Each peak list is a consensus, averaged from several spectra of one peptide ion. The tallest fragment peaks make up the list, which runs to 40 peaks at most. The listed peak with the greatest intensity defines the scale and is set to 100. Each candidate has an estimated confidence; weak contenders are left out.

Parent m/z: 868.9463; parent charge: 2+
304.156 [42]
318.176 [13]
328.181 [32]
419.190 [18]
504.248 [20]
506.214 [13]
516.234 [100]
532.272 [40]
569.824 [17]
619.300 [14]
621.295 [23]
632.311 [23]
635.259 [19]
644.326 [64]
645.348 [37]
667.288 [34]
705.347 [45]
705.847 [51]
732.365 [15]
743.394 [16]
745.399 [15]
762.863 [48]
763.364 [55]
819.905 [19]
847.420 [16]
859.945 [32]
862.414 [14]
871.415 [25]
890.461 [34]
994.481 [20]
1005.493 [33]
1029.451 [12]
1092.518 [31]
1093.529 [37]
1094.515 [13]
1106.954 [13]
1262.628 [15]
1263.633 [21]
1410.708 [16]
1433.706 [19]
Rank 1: VIDFGLSDFVKPDER
Confidence in the match: firm
Chemical formula: C79H121N19O25
Monoisotopic mass: 1735.8781 Da
Matched intensity: 75%
Bond coverage: 12 of 14
Stretches of unproven order: V1-I2, E14-R15
Assignments: {"y2": 304.156, "internal FGL": 318.176, "b3": 328.181, "y3": 419.190, "y4": 516.234, "b5": 532.272, "y5": 644.326, "b6": 645.348, "y12(2+)": 705.347, "y12(2+) iso1": 705.847, "b7": 732.365, "y6": 743.394, "y13(2+)": 762.863, "y13(2+) iso1": 763.364, "b8": 847.420, "parent-H2O(2+)": 859.945, "y7": 890.461, "b9": 994.481, "y8": 1005.493, "y9": 1092.518, "b10": 1093.529, "b10 iso1": 1094.515, "y11": 1262.628, "y11 iso1": 1263.633, "b13": 1433.706}

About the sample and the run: Sample from Zea mays. These are CID spectra.